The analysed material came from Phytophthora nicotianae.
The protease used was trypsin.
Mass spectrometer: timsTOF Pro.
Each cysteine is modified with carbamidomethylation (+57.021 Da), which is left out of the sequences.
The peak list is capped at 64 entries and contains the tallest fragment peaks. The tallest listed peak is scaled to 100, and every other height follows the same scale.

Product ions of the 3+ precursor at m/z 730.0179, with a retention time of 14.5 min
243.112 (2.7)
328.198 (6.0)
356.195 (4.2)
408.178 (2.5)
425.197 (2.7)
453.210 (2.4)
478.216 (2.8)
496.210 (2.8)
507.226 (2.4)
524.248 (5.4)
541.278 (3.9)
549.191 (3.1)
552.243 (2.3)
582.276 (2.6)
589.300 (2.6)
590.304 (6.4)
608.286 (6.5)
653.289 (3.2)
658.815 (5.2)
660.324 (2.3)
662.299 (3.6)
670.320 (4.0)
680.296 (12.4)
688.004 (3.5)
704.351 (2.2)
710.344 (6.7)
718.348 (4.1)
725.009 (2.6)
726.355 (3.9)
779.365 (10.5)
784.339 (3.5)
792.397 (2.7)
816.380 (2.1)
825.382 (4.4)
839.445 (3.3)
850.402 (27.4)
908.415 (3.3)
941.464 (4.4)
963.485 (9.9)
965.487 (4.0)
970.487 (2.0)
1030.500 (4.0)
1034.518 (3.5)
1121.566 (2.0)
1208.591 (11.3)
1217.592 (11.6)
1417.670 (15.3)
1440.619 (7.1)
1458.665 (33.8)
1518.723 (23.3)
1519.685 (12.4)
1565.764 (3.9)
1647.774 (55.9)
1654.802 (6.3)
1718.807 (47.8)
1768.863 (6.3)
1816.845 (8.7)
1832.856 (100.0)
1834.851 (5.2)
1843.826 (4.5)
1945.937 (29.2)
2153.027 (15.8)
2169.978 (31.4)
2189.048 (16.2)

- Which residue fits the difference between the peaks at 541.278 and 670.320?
  Subtraction gives 129.042, which matches the residue mass of glutamate (E) (129.043).

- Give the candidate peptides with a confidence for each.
  GANINAETTTGM(+15.99)TALHGAAEGGK
How sure: 0.99

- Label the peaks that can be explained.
  y7: 589.300
y8: 726.355
y9: 839.445
y13^2: 608.286
y14^2: 658.815
y15: 1417.670
y16: 1518.723
y17: 1647.774
y18: 1718.807
y19: 1832.856
y20: 1945.937
b3: 243.112
b4: 356.195
b6: 541.278
b7: 670.320
b11: 1030.500
y19-CH4SO: 1768.863
y19-NH3^2: 908.415
b5-NH3: 453.210
b6-NH3: 524.248
b7-NH3: 653.289
a4: 328.198